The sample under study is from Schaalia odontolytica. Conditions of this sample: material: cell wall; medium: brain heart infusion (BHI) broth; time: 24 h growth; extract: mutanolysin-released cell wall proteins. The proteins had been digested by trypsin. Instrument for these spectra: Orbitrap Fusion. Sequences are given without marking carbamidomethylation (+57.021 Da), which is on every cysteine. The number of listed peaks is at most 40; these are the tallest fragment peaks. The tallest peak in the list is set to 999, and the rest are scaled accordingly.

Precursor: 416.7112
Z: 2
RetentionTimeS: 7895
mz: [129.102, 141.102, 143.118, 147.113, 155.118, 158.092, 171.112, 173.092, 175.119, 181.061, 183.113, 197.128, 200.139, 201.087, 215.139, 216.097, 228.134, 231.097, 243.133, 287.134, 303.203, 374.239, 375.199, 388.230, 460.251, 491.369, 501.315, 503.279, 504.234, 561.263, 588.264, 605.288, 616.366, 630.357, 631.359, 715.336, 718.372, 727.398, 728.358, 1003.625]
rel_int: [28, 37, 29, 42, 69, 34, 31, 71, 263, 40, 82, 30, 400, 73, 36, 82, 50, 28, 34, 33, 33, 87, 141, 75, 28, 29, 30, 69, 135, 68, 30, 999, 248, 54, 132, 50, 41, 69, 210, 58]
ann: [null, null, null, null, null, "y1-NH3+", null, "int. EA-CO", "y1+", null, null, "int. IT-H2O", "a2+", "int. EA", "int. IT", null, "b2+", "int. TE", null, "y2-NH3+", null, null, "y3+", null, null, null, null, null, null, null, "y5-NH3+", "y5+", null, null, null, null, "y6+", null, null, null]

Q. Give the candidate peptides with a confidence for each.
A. NITEAER
Estimated confidence: 98%

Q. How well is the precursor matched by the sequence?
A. The error is -1.0 ppm relative to the theoretical m/z of 416.7116.